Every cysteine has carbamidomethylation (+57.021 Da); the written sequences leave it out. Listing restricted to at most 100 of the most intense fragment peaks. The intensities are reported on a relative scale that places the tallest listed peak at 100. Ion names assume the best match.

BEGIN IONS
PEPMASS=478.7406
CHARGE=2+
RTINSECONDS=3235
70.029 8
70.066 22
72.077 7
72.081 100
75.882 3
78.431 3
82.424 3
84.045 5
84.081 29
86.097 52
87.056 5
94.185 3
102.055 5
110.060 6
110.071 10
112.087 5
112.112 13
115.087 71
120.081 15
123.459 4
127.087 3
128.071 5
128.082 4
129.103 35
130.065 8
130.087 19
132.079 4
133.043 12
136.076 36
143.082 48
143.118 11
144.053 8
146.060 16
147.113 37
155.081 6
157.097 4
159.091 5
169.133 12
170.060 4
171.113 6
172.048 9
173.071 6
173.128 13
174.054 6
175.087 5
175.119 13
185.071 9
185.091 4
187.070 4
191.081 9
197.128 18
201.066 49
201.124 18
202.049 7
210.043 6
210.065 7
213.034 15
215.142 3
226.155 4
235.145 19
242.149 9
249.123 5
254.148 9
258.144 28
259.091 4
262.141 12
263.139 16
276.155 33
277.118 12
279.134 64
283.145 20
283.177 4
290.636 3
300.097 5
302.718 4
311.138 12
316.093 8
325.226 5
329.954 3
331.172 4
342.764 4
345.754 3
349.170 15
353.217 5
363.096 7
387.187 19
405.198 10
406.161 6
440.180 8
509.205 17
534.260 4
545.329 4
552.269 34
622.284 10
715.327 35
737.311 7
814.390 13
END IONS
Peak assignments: 72.081 Imm-V, 84.045 Imm-E-18, 84.081 Imm-K-17, 102.055 Imm-E, 115.087 a2, 120.081 Imm-F, 129.103 y1-18, 130.087 y1-17, 136.076 Imm-Y, 143.082 b2, 147.113 y1, 242.149 b3, 258.144 y2-18, 276.155 y2, 387.187 y3-18, 405.198 y3, 406.161 int. FEE, 440.180 int. YFE, 534.260 y4-18, 552.269 y4, 715.327 y5, 814.390 y6
Match: AAVYFEEK (99%)
Mods: none | Intensity explained: 45% | Bonds covered: 6 of 7 | Species: Caenorhabditis elegans | Observed mass: 955.467 Da | Residues whose order the peaks leave open: none

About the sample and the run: Species in the dataset: Caenorhabditis elegans and Homo sapiens. enzyme=trypsin. MS/MS on Q Exactive HF, fragmentation by HCD.